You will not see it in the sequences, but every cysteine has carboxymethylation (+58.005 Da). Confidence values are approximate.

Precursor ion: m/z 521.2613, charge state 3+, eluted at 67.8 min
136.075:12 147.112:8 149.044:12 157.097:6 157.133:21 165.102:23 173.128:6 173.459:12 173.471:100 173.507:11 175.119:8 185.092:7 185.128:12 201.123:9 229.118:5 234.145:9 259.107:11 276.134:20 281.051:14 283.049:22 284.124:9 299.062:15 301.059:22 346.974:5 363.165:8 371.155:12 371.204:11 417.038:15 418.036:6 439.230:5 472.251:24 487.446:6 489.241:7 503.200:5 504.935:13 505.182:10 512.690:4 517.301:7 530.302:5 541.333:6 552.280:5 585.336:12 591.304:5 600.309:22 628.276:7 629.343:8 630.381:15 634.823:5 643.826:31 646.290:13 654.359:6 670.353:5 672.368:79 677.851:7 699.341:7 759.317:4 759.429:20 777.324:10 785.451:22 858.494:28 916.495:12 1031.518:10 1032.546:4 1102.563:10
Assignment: FQSPADMLSITHSK
Conf.: 99%
Elemental formula: C68H108N18O22S
Cleavages seen: 12 of 13
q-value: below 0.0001
Measured neutral mass: 1560.762 Da
Residues whose order the peaks leave open: F1-Q2
Matched peaks: 147.112 -> y1 | 234.145 -> y2 | 371.204 -> y3 | 472.251 -> y4 | 585.336 -> y5 | 672.368 -> y6 | 785.451 -> y7 | 916.495 -> y8 | 1031.518 -> y9 | 1102.563 -> y10 | 600.309 -> y11 2+ | 643.826 -> y12 2+ | 276.134 -> b2 | 363.165 -> b3 | 646.290 -> b6 | 777.324 -> b7 | 654.359 -> y6-H2O | 591.304 -> y11-H2O 2+ | 634.823 -> y12-H2O 2+ | 259.107 -> b2-NH3 | 628.276 -> b6-H2O | 759.317 -> b7-H2O | 157.097 -> internal SP-CO | 173.128 -> internal LS-CO | 185.092 -> internal SP | 201.123 -> internal LS | 284.124 -> internal PAD | 371.155 -> internal SPAD | 439.230 -> internal SITH

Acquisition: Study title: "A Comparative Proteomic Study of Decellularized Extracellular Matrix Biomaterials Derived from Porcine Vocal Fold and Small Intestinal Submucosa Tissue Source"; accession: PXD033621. This sample is of Sus scrofa origin. Sample conditions: material: vocal fold; treatment: decellularized. Digest: trypsin. Instrument of acquisition: Orbitrap Fusion.